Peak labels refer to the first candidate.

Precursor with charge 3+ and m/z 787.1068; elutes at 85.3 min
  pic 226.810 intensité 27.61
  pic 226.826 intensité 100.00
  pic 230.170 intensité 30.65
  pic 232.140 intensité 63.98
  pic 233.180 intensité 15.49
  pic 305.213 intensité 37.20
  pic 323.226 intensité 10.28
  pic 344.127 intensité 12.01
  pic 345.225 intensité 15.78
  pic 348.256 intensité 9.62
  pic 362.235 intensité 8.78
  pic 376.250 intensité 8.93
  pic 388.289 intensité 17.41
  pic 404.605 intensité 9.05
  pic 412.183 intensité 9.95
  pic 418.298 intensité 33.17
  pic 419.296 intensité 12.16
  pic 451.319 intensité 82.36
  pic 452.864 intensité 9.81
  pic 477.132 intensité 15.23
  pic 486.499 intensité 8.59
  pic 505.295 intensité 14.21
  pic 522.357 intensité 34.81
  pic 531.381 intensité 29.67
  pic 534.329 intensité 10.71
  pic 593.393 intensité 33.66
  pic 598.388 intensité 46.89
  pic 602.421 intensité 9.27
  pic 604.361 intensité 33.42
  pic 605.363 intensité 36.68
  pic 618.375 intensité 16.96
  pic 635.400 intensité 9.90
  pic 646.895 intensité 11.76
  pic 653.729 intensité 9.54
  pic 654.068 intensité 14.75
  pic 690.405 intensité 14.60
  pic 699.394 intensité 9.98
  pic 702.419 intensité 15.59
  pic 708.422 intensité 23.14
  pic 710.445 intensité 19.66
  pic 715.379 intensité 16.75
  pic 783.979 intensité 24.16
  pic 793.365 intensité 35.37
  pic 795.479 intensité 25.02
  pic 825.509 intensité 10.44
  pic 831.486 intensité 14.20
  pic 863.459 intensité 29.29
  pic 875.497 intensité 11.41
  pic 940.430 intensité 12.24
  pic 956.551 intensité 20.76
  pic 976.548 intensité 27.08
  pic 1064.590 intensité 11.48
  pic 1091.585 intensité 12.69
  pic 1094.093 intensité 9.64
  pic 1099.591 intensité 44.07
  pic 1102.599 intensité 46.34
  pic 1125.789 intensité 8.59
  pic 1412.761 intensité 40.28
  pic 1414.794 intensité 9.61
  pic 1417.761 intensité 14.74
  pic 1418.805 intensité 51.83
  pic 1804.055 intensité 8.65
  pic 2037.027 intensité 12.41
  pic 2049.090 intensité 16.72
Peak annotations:
232.14  y_2+
793.37  y_7+
940.43  y_8+
715.38  y_10++
362.24  b_1+
604.36  b_3+
831.49  b_5+
710.45  b_8++
783.98  b_9++
1064.59  b_14++
305.21  cleaved tag
Rank 1: [TMTpro]-GLEINVGK[TMTpro]FPFMAN[Deamidated]GR
Conf.: 85%
Runners-up: none found
Theoretical neutral mass: 2358.3015 Da | Error: -1.2 ppm | Share of listed intensity explained: 19% | Bonds covered: 7 of 15 | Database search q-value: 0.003 | Source protein: Dihydrolipoyl dehydrogenase (lpdA, Q6MJP0) | Taxon: Bdellovibrio bacteriovorus | Neutral mass: 2358.299 Da | Order not fixed by the main ion series: L2-E3, I4-N5, G7-K8, P10-N14, G15-R16

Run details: Proteolysis was carried out with trypsin. The spectra were recorded on Orbitrap Fusion Lumos.